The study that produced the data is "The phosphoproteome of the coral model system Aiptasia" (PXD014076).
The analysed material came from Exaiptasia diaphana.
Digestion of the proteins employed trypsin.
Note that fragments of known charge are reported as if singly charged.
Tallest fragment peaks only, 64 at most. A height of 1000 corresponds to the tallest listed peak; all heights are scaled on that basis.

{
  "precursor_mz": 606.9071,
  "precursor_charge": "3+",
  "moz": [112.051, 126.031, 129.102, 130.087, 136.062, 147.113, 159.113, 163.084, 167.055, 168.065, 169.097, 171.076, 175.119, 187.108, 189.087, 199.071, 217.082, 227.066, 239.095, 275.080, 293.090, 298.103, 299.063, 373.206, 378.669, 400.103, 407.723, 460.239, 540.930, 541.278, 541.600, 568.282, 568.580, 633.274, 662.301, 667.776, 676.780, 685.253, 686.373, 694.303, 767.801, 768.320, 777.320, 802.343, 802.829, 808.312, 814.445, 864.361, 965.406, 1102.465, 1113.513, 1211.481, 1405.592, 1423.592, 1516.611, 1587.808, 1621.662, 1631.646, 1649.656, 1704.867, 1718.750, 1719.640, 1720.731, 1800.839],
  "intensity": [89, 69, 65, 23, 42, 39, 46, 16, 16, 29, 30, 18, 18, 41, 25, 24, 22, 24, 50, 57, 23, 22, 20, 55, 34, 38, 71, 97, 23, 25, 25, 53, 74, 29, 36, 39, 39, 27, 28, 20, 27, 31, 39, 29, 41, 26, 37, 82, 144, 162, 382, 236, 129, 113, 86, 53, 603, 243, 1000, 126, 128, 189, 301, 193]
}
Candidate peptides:
* VSEAS[Phospho]YHTSDSDSPEK | 65%
* VS[Phospho]EASYHTSDSDSPEK | 35%
The fragments leave the site open.
Source protein: START domain-containing protein (A0A913YAM3); Protein positions: 254-269; Observed mass: 1817.699 Da
Fragment matches (top candidate): 147.113 -> y1; 373.206 -> y3; 460.239 -> y4; 662.301 -> y6; 777.320 -> y7; 864.361 -> y8; 965.406 -> y9; 1102.465 -> y10; 633.274 -> y11(2+); 1719.640 -> y15; 187.108 -> b2; 129.102 -> y1-H2O; 130.087 -> y1-NH3; 667.776 -> y12-H3PO4(2+); 1405.592 -> y13-H3PO4; 1621.662 -> y15-H3PO4; 169.097 -> b2-H2O; 378.669 -> b7-H3PO4(2+); 159.113 -> a2